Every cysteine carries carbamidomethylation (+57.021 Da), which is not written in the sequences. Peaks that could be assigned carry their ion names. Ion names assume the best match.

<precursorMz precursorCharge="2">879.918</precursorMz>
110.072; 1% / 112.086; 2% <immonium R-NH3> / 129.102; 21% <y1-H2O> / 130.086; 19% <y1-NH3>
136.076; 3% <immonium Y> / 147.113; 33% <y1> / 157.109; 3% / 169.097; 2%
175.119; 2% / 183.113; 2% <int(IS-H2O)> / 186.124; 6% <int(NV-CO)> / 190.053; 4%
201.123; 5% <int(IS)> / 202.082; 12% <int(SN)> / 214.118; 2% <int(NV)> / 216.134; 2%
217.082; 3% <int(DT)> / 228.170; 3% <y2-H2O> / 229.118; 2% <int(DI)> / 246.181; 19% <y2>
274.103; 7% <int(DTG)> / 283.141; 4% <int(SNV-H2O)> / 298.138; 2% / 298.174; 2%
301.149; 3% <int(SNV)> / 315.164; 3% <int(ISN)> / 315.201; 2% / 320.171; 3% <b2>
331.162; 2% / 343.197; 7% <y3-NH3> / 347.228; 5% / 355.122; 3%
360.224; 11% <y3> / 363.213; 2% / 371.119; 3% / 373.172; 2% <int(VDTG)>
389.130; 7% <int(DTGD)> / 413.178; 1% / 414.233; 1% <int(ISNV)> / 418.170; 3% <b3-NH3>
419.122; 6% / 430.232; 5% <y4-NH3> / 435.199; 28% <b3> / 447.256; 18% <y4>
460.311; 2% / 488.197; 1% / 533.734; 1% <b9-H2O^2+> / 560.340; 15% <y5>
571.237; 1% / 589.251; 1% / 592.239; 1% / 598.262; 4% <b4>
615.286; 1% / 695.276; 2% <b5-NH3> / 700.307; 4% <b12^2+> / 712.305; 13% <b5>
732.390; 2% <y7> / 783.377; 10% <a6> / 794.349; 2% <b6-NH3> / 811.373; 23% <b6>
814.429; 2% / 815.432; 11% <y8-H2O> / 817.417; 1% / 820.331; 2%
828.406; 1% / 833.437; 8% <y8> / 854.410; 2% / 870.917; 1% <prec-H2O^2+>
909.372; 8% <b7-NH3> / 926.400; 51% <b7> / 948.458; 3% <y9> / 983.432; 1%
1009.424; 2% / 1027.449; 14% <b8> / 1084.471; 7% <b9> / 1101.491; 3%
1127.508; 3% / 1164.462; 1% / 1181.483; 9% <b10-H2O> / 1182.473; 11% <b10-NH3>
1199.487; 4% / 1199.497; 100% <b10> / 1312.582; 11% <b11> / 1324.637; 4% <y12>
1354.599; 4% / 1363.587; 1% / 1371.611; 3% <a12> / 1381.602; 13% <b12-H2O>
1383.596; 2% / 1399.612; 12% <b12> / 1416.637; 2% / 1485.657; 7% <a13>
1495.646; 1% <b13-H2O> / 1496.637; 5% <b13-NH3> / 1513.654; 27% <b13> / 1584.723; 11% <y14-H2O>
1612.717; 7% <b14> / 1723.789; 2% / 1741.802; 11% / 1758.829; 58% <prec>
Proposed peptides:
- RYDYNVDTGDISNVK (prob. 0.99)
Molecular formula: C75H115N21O28; Share of listed intensity explained: 88%; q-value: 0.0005; Order not fixed by the main ion series: R1-Y2

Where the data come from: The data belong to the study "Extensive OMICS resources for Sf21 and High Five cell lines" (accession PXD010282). Organisms in this study: Spodoptera frugiperda and Trichoplusia ni. Experimental condition: strain: Sf21; material: cells; extract: tryptic peptides, high pH reversed-phase prefractionated; method: MaxQuant Andromeda peak list, HCD FTMS. Enzyme: trypsin. Fragment peaks have been charge-reduced to 1+ wherever their charge could be determined.